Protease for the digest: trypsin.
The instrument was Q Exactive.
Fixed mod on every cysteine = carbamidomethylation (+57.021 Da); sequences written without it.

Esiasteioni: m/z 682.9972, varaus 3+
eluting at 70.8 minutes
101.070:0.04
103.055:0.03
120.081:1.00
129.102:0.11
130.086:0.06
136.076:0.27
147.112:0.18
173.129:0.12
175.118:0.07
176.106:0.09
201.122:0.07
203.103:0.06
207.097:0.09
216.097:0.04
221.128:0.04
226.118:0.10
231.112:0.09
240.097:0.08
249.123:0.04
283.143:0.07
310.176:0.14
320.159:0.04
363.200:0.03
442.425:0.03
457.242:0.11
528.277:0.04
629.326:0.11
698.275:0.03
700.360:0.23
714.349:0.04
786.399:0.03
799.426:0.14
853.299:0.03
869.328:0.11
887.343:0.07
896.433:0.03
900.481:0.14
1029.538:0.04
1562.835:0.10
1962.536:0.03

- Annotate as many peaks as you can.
  y1 +K: 147.112
y2 +Y: 310.176
y3 +F: 457.242
y4 +A: 528.277
y5 +T: 629.326
y6 +A: 700.360
y7 +V: 799.426
y8 +T: 900.481
b8: 887.343
y1-H2O: 129.102
y1-NH3: 130.086
y9-H2O: 1029.538
b2-NH3: 240.097
b6-NH3: 698.275
b8-H2O: 869.328
a1: 101.070
internal TV-CO: 173.129
internal TV: 201.122
internal TN: 216.097
internal FT-CO: 221.128
internal FT-H2O: 231.112
internal FT: 249.123
internal TAF: 320.159
imm F: 120.081
imm Y: 136.076

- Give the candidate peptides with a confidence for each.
  QQTNNEDGLFTVATAFYK
Probability correct: 99%
Alternative assignments: none

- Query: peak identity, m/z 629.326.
  The signal at m/z 629.326 corresponds to y5, namely the last 5 residues (TAFYK), charge 1+.

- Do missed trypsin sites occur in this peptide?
  Zero missed sites.

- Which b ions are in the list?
  b8.

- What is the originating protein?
  Cyclic nucleotide-binding domain-containing protein (HMPREF9195_00483, A0AA87NUK1, Treponema medium), residues 122 to 139.